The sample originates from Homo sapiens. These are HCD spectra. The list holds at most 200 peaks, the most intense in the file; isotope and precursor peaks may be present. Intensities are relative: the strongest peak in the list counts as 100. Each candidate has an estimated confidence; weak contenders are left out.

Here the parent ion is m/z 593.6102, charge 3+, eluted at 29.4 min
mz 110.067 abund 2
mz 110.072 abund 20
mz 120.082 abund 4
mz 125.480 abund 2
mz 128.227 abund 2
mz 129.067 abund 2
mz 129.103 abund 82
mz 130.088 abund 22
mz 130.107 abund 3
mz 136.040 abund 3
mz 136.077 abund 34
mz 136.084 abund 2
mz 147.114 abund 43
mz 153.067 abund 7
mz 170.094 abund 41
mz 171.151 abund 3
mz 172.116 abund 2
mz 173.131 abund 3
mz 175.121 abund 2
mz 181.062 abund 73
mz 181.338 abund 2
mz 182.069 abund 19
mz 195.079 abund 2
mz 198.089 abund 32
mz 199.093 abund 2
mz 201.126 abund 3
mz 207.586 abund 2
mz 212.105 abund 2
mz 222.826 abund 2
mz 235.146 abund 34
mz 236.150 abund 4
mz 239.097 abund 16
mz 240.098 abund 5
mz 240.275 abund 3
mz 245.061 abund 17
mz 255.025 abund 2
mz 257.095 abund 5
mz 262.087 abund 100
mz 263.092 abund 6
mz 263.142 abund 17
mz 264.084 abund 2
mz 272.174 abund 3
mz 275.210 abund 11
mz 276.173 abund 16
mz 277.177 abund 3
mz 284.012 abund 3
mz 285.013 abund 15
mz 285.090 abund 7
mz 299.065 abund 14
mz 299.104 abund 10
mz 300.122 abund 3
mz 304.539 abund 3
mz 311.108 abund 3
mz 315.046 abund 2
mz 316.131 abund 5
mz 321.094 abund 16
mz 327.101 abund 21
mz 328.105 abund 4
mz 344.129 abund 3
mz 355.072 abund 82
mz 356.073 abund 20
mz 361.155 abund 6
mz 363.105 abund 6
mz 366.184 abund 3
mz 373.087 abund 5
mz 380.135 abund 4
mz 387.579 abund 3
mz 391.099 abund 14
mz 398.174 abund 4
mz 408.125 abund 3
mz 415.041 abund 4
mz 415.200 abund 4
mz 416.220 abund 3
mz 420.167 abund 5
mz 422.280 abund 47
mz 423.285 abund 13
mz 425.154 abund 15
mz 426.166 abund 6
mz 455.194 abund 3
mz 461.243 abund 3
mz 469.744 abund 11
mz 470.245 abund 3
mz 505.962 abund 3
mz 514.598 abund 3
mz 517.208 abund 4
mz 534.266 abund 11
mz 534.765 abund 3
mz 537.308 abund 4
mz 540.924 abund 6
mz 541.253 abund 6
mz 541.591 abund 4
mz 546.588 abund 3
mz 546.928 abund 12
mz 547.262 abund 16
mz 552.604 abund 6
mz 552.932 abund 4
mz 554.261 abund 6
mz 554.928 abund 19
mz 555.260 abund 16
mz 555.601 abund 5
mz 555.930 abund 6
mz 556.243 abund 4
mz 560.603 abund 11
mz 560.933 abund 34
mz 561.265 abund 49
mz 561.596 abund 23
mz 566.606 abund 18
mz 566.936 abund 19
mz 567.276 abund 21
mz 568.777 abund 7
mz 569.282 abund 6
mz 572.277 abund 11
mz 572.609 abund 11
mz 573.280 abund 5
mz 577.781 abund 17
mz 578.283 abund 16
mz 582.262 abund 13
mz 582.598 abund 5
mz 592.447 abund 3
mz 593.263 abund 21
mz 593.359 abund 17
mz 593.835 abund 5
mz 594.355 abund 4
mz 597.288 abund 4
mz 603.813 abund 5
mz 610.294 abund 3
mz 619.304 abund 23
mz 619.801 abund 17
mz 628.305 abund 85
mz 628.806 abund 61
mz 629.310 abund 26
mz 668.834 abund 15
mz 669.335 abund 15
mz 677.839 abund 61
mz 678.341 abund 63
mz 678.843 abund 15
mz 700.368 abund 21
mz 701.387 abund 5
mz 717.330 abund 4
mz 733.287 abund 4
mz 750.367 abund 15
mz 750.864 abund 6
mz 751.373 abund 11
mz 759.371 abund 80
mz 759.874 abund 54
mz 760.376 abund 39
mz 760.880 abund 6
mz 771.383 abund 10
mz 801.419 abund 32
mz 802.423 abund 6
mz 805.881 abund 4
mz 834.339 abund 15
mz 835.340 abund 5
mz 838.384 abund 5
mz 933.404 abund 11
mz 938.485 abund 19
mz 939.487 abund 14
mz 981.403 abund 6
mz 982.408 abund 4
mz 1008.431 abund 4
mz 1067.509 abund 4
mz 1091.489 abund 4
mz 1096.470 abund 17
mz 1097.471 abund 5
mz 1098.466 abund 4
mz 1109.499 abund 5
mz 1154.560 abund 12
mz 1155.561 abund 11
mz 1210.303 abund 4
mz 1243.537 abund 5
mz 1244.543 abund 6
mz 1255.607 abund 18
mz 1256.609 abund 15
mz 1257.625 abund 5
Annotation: 147.114 y1 +K, 275.210 y2 +K, 422.280 y3 +F, 537.308 y4 +D, 700.368 y5 +Y, 801.419 y6 +T, 938.485 y7 +H, 469.744 y7++, 1067.509 y8 +E, 534.266 y8++, 1154.560 y9 +S, 577.781 y9++, 1255.607 y10 +T, 628.305 y10++, 677.839 y11++ +V, 759.371 y12++ +Y, 262.087 b2 +NM[Oxidation], 425.154 b3 +Y, 129.103 y1-H2O, 130.088 y1-NH3, 568.777 y9-H2O++, 619.304 y10-H2O++, 668.834 y11-H2O++, 669.335 y11-NH3++, 750.367 y12-H2O++, 198.089 b2-CH4SO, 245.061 b2-NH3, 361.155 b3-CH4SO, 408.125 b3-NH3, 572.277 p-CH4SO+++, 173.131 internal VT-CO, 201.126 internal VT, 235.146 internal YV-CO, 263.142 internal YV, 276.173 internal FK, 311.108 internal M[Oxidation]Y, 426.166 internal YDF, 455.194 internal TSEH, 517.208 internal HTYD, 554.261 internal YDFK, 110.072 immonium H, 120.082 immonium F, 136.077 immonium Y, 130.107 y1-H2O isotope, 199.093 b2-CH4SO isotope, 236.150 internal YV-CO isotope, 263.092 b2 isotope, 277.177 internal FK isotope, 423.285 y3 isotope, 470.245 y7++ isotope, 534.765 y8++ isotope, 569.282 y9-H2O++ isotope, 572.609 p-CH4SO+++ isotope, 578.283 y9++ isotope, 619.801 y10-H2O++ isotope, 628.806 y10++ isotope, 629.310 y10++ 2nd isotope, 678.341 y11++ isotope, 678.843 y11++ 2nd isotope, 750.864 y12-H2O++ isotope, 759.874 y12++ isotope, 760.376 y12++ 2nd isotope, 760.880 y12++ 3rd isotope, 802.423 y6 isotope, 939.487 y7 isotope, 1155.561 y9 isotope, 1256.609 y10 isotope
Candidate: NM[Oxidation]YVTSEHTYDFKK (confidence 0.99)
Modified residues: oxidation on M2
Chemical formula: C79H115N19O26S
Precursor mass error: +6.0 ppm
Intensity explained: 59%
Neutral mass: 1777.809 Da